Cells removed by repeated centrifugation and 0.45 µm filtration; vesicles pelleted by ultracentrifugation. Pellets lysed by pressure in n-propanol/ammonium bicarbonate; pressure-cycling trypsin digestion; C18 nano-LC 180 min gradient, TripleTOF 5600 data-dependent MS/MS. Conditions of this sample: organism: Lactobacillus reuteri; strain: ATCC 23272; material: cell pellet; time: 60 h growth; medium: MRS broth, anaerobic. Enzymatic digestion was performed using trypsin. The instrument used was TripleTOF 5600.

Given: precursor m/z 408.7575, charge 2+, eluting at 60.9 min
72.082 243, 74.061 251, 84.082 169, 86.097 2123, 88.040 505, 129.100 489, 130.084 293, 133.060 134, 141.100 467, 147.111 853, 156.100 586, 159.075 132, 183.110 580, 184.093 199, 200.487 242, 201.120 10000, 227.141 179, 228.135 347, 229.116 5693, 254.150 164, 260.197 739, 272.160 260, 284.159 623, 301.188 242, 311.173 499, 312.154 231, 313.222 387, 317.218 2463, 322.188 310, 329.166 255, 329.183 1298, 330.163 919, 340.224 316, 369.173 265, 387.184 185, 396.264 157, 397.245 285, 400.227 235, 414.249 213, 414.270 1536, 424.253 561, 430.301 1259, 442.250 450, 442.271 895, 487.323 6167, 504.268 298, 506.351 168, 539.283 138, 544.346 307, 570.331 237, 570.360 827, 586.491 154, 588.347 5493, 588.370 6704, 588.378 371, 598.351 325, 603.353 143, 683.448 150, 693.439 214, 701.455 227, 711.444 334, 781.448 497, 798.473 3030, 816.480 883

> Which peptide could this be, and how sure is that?
1. SLERALK (fairly high, 90%)
2. SLEARLK (very low, 5%)

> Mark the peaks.
147.111	y1
260.197	y2
487.323	y4
201.120	b2
330.163	b3
129.100	y1-H2O
130.084	y1-NH3
313.222	y3-H2O
598.351	y5-H2O
711.444	y6-H2O
183.110	b2-H2O
312.154	b3-H2O
539.283	b5-H2O
400.227	precursor-NH3^2
816.480	precursor
84.082	K-NH3 immonium
86.097	L/I immonium

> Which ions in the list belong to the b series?
b2 and b3.